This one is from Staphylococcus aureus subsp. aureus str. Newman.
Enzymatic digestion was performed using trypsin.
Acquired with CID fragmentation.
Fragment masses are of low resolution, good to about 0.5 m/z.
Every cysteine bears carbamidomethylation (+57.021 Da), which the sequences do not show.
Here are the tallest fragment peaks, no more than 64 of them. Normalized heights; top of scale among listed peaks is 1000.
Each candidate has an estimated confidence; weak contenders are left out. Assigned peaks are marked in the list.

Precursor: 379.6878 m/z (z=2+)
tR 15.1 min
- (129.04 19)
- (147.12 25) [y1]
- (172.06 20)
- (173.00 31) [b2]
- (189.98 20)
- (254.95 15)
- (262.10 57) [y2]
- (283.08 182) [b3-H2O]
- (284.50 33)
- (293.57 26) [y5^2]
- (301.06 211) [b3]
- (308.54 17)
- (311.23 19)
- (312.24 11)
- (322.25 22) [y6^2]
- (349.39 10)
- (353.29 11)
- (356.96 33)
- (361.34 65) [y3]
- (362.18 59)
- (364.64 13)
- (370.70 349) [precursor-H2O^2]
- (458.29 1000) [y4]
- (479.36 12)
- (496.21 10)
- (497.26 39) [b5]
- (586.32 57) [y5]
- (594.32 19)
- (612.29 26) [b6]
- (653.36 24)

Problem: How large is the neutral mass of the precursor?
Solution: First m/z − 1.00728, then × 2: 757.361 Da.

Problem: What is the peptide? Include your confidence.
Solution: DGQPVDK (99%)

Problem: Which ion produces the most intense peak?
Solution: m/z 458.29 is identified as y4, representing the last 4 residues (PVDK), charge 1+.

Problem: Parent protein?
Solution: Thioredoxin (trxA, P0A0K6), residues 80 to 86 (shared; other genes: 1).

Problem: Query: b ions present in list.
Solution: b2, b3, b5 and b6.